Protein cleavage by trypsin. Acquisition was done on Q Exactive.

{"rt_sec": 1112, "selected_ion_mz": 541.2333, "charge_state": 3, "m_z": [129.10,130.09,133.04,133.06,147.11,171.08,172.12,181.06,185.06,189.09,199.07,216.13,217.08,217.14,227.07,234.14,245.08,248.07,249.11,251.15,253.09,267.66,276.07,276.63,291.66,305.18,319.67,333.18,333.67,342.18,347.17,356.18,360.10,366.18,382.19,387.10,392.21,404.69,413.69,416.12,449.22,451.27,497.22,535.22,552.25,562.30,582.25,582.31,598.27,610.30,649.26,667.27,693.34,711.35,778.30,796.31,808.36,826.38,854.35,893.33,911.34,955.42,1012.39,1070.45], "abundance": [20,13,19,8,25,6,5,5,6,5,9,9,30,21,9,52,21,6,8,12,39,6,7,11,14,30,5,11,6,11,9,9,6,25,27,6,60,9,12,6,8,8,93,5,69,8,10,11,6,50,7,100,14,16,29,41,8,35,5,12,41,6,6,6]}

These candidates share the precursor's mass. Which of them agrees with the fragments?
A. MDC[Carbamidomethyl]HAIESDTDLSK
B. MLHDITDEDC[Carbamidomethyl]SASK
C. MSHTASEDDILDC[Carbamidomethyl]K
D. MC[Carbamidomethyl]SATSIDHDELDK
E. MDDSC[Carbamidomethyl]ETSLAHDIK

B
Counting the matched b and y ions gives 2 for A, 20 for B, 2 for C, 1 for D and 2 for E.

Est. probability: 99%
Assignments: {"147.11": "y1", "234.14": "y2", "305.18": "y3", "392.21": "y4", "552.25": "y5", "276.63": "y5²⁺", "667.27": "y6", "796.31": "y7", "911.34": "y8", "1012.39": "y9", "382.19": "b3", "497.22": "b4", "249.11": "b4²⁺", "610.30": "b5", "711.35": "b6", "356.18": "b6²⁺", "826.38": "b7", "413.69": "b7²⁺", "955.42": "b8", "1070.45": "b9", "129.10": "y1-H2O", "130.09": "y1-NH3", "216.13": "y2-H2O", "649.26": "y6-H2O", "778.30": "y7-H2O", "893.33": "y8-H2O", "693.34": "b6-H2O", "347.17": "b6-H2O²⁺", "808.36": "b7-H2O", "404.69": "b7-H2O²⁺", "217.14": "a2", "582.31": "a5", "535.22": "p-H2O³⁺", "189.09": "internal TD-CO", "199.07": "internal TD-H2O", "217.08": "internal TD", "227.07": "internal DE-H2O", "245.08": "internal DE", "248.07": "internal C[Carbamidomethyl]S", "251.15": "internal LH", "253.09": "internal HD", "276.07": "internal DC[Carbamidomethyl]", "360.10": "internal DED", "366.18": "internal LHD", "133.04": "immonium C(cam)"}